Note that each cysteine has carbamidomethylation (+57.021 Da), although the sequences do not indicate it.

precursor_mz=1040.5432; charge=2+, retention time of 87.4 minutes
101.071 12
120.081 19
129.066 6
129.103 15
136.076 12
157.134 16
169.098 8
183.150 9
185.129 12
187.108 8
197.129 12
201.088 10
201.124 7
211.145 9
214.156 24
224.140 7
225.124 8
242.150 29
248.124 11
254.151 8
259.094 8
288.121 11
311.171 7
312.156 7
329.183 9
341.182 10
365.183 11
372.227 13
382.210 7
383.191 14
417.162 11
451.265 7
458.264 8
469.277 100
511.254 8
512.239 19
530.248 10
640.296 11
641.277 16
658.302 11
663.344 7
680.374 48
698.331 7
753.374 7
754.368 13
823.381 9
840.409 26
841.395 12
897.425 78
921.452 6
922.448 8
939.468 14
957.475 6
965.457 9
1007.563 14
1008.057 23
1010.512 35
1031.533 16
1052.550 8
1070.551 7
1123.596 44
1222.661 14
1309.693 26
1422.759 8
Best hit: QLSAEELSVLLGCPNPPQK (high, 99%)
Molecular formula: C90H150N24O30S; Calculated mass: 2079.0670 Da; Share of listed intensity explained: 75%; Backbone bonds with an ion: 12 of 18; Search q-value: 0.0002; From protein: Uncharacterized protein (AXG93_3384s1030, A0A176WEW8); Protein positions: 711-729; Taxon: Marchantia polymorpha; Order not shown by the fragments: Q1-L2, A4-E6, P14-N15, P17-K19
Peak assignments:
- 469.28: y4
- 897.43: y8
- 680.37: y6
- 1123.60: y10
- 1010.51: y9
- 242.15: b2
- 840.41: y7
- 1309.69: y12
- 214.16: a2
- 512.24: b5-NH3
- 1031.53: prec-H2O 2+
- 641.28: b6-NH3
- 129.10: y1-H2O
- 383.19: b4-NH3
- 939.47: b9-H2O
- 1222.66: y11
- 372.23: y3
- 754.37: b7-NH3
- 841.40: b8-NH3
- 101.07: a1
- 640.30: b6-H2O
- 288.12: internal SAE
- 417.16: internal SAEE
- 658.30: b6
- 201.09: internal AE
- 329.18: b3
- 823.38: y7-NH3
- 169.10: internal SV-H2O
- 259.09: internal EE
- 225.12: b2-NH3
- 187.11: internal SV
- 1052.55: b10-H2O
- 511.25: b5-H2O
- 451.27: y4-H2O
- 224.14: b2-H2O
- 753.37: b7-H2O
- 663.34: y6-NH3
- 201.12: internal LS
- 311.17: b3-H2O
- 312.16: b3-NH3
- 382.21: b4-H2O

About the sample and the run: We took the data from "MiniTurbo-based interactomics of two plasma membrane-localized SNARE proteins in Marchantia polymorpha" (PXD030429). The biological material was derived from Marchantia polymorpha. Streptavidin or Myc-Trap pulldown, on-bead trypsin digestion, stage-tip desalting; nanoLC C18 (EASY-nLC) coupled to Q Exactive (Plus), DDA Top10/Top15 HCD. Digest: trypsin. Acquired on Q Exactive with HCD.